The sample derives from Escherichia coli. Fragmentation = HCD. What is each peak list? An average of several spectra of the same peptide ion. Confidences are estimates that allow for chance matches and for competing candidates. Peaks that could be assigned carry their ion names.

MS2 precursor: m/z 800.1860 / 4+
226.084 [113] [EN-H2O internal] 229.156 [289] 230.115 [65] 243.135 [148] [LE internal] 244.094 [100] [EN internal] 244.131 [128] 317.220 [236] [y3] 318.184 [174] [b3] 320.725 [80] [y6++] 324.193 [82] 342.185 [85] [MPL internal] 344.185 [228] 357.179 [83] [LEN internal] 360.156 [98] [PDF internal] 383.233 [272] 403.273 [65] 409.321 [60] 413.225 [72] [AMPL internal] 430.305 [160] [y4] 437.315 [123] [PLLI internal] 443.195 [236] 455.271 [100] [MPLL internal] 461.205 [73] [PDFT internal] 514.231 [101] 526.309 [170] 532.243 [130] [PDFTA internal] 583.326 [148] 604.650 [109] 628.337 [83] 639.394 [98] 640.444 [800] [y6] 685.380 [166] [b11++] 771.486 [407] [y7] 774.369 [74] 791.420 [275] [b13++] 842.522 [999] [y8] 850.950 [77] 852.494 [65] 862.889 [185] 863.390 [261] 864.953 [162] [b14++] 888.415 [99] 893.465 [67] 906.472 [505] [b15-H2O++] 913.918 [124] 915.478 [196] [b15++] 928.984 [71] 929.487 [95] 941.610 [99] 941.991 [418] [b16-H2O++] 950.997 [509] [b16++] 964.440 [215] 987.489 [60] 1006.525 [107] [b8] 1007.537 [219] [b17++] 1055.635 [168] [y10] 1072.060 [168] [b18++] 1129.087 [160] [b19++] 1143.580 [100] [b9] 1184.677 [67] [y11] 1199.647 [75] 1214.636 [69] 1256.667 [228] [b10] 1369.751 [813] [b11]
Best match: LGFIYQFHHLLPDFTALENVAMPLLIGK
Reliability: high
PTMs: none; Calculated mass: 3196.7147 Da; Share of listed intensity explained: 69%; Species: Escherichia coli; Residues the ladder does not order: L1-F3, I4-H8, P12-D13, P23-L24, I26-K28